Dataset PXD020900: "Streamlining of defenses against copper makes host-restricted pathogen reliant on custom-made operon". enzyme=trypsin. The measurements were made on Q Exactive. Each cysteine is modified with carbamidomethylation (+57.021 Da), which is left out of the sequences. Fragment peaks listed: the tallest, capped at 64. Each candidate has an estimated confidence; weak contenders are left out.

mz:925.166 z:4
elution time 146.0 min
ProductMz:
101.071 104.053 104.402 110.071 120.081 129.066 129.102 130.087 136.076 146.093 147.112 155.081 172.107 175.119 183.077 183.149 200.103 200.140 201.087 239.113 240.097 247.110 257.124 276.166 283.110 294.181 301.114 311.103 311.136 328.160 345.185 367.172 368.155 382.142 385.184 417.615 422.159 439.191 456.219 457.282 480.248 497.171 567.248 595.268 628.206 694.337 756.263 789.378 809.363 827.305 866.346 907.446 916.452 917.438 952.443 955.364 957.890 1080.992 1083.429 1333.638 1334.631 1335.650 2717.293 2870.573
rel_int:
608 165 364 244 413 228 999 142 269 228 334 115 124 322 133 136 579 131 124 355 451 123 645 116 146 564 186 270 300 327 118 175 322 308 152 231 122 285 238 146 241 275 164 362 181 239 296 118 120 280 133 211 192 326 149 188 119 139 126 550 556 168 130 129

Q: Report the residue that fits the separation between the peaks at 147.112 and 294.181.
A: The gap equals 147.069 and corresponds to phenylalanine (F), which has a residue mass of 147.068.

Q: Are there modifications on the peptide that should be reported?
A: Yes. Modification list: oxidation on M1.

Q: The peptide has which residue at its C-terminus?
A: The residue is lysine (K).

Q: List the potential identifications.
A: M(+15.99)YADMQAQQQAQQQQAADNAKPVDDNVVDADFK
Chance of being right: 0.99
Next best: none close

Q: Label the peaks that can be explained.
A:
101.071	imm Q
104.053	imm M
120.081	imm F
129.102	y1-H2O
130.087	y1-NH3
136.076	imm Y
147.112	y1
283.110	a2
294.181	y2
301.114	internal ADN
311.103	b2
328.160	internal QAQ
382.142	b3
385.184	internal QQQ
456.219	internal QAQQ
480.248	y4
497.171	b4
595.268	y5
628.206	b5
694.337	y6
756.263	b6
827.305	b7
907.446	y8
952.443	y18++
955.364	b8
1083.429	b9
1333.638	y12
1334.631	y12 M+1